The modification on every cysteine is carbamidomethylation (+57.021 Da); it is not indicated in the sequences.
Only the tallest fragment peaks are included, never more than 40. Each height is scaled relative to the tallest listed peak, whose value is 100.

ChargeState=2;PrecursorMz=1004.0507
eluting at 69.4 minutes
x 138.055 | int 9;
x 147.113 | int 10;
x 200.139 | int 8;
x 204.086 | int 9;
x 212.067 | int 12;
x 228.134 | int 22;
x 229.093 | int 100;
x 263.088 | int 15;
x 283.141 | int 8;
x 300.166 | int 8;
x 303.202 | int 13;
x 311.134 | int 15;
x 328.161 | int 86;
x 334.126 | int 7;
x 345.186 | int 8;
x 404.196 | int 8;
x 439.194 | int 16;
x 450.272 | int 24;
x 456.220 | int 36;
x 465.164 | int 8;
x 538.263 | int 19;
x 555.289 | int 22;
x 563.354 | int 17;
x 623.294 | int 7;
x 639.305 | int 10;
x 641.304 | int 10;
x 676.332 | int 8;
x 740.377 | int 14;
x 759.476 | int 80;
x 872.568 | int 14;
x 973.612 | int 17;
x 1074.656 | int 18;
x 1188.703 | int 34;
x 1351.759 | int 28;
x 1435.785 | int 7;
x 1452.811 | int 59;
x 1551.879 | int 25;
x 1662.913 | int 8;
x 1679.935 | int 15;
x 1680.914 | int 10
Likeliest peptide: NNVQVTYNTTLPVIFGVK [99%]
Formula: C92H147N23O27
Calculated mass: 2006.0837 Da
Mass error: +1.6 ppm
Explained intensity: 86%
Bond coverage: 14 of 17
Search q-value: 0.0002
Protein: Sulfide:quinone oxidoreductase, mitochondrial (PSYICH_LOCUS2567, A0A9P0CJX7)
Position in protein: 209-226
Stretches of unproven order: P12-V13, G16-V17
Fragment matches: y1 (147.113), internal VQ-28 (200.139), b2-17 (212.067), internal VQ (228.134), b2 (229.093), a3 (300.166), y3 (303.202), b3-17 (311.134), b3 (328.161), b4-17 (439.194), y4 (450.272), b4 (456.220), b5-17 (538.263), b5 (555.289), y5 (563.354), b6-17 (639.305), y7 (759.476), y8 (872.568), y9 (973.612), y10 (1074.656), y11 (1188.703), y12 (1351.759), y13-17 (1435.785), y13 (1452.811), y14 (1551.879), y15-17 (1662.913), y15 (1679.935)

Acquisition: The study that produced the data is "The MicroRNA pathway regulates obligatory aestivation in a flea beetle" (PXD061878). The biological source of the sample is Psylliodes chrysocephalus. Experimental condition: material: whole body, adult females (pool of 4). Protease used: trypsin. Which instrument and fragmentation? Q Exactive and HCD.